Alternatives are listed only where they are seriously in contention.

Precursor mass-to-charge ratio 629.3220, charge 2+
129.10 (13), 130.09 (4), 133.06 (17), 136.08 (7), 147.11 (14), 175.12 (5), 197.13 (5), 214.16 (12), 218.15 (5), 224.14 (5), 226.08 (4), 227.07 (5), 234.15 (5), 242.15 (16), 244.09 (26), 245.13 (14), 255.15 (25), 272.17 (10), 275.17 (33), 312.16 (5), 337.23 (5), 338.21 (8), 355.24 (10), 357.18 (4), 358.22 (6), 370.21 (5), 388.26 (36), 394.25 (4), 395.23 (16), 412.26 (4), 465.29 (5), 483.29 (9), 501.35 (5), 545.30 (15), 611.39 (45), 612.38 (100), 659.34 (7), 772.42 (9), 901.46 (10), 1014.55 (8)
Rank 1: DQLELNPDVSK
Estimated confidence: 0.99
Also possible: none close
Modified residues: none
Intensity explained: 24%
Observed mass: 1256.629 Da
Ions assigned: 244.09: b2, 545.30: y5, 147.11: y1, 129.10: y1-H2O, 901.46: y8, 772.42: y7, 1014.55: y9, 659.34: y6, 227.07: b2-NH3, 234.15: y2, 312.16: int(PDV), 357.18: b3, 226.08: b2-H2O, 130.09: y1-NH3

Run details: Material from Saccharomyces cerevisiae was analysed. Sample details: material: mitochondria; genotype: fmp40 deletion; method: Orbitrap Exploris 480, DDA positive mode. The peptides result from digestion with trypsin. Fragmentation was carried out by HCD.